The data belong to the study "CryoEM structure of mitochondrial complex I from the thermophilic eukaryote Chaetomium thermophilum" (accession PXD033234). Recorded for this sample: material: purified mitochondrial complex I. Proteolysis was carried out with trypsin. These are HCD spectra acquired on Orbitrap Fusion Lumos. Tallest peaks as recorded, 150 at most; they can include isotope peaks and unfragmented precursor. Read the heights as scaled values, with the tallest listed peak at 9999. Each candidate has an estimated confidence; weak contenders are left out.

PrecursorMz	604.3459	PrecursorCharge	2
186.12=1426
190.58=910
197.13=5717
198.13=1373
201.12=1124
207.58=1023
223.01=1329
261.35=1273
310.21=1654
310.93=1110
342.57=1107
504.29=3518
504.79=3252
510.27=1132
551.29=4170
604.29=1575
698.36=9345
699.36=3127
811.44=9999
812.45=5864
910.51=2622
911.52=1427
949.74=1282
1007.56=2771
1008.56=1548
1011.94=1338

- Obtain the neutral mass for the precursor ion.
  The value is 1206.677 Da, the product of (m/z − 1.00728) and 2.

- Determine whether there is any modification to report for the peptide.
  No, none.

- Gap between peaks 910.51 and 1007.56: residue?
  The peaks are 97.05 apart, matching proline (P) with residue mass 97.05.

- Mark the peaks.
    551.29 y5
  698.36 y6
  811.44 y7
  910.51 y8
  1007.56 y9
  504.29 y9++
  201.12 b2
  197.13 internal-PV
  310.21 internal-PVL
  198.13 internal-PV iso1
  504.79 y9++ iso1
  699.36 y6 iso1
  812.45 y7 iso1
  911.52 y8 iso1
  1008.56 y9 iso1

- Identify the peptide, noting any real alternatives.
  LSPVLFSFAAR
ID confidence: confident, 99%

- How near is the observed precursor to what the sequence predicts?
  Using the theoretical m/z of 604.3453, one obtains an error of +1.0 ppm.

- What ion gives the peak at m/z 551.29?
  That's y5 at m/z 551.29, in other words the last 5 residues (SFAAR), charge 1+.